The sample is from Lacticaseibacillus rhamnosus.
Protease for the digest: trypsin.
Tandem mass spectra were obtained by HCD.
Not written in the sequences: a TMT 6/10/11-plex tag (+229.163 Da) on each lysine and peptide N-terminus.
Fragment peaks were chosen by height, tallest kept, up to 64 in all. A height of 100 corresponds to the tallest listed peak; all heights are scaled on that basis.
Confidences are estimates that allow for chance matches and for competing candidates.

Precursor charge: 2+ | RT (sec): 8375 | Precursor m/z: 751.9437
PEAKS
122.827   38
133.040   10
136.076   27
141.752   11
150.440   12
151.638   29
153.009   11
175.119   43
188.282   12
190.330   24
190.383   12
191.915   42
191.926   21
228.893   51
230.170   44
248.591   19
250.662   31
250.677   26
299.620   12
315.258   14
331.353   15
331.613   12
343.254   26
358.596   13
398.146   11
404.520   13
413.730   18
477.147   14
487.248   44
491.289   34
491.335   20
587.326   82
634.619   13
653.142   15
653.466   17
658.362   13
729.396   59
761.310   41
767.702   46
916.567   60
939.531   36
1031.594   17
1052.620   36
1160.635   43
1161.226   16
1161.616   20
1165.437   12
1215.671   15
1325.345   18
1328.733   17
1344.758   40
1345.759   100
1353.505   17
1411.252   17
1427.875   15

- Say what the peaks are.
  175.119 (y1 +R), 916.567 (y8), 1031.594 (y9 +D), 1160.635 (y10 +E), 343.254 (b1 +L), 587.326 (b3 +ED), 658.362 (b4 +A), 729.396 (b5 +A), 939.531 (b7 +PL), 1052.620 (b8 +L), 1215.671 (b9 +Y), 315.258 (a1), 136.076 (imm(Y)), 230.170 (whole tag)

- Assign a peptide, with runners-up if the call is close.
  LEDAAPLLYLR
Confidence: confident, 99%
Alternative assignments: nothing close